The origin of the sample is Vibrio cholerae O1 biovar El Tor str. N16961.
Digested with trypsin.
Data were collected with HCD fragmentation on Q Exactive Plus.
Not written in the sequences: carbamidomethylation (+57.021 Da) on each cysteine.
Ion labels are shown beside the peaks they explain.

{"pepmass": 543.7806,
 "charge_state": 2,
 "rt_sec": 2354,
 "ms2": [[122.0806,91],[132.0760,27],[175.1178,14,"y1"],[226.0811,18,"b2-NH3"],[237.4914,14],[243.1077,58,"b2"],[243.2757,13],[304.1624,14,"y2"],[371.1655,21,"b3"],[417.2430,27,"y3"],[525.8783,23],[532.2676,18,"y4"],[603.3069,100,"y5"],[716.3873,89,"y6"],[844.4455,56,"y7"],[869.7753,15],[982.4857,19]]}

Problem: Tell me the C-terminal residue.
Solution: R, that is, arginine.

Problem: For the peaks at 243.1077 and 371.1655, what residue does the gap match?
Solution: A gap of 128.0578 fits glutamine (Q), residue mass 128.0586.

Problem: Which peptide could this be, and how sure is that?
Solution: {"NQQIADLER": "almost certain, 99%"}

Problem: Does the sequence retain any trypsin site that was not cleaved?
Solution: Missed cleavages: none.

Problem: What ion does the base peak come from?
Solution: The ion y5 accounts for m/z 603.3069: the last 5 residues (ADLER), charge 1+.

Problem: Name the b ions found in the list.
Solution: b2 and b3.